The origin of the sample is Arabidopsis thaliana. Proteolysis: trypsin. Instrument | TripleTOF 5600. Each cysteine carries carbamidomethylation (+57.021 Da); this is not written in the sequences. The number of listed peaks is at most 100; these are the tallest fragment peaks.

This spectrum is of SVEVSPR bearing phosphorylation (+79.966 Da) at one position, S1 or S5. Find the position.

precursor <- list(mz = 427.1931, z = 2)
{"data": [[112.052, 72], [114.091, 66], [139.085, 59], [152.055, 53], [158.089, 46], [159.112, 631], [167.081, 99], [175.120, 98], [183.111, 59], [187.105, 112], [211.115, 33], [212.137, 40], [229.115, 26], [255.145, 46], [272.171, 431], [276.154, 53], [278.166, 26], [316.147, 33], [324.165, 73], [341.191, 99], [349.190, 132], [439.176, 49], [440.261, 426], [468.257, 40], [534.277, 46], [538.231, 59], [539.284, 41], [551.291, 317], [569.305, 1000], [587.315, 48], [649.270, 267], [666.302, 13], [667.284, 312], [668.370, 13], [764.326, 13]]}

Fits S5, not S1: b2 at 187.105, y4 at 538.231 and y5 at 667.284. Site: S5. Peptide: SVEVS[Phospho]PR.

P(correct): 0.99
Peak identities:
159.112 a2
175.120 y1
187.105 b2
255.145 y2-NH3
272.171 y2
316.147 b3
341.191 y3-H3PO4
439.176 y3
440.261 y4-H3PO4
538.231 y4
569.305 y5-H3PO4
649.270 y5-H2O
667.284 y5
668.370 y6-H3PO4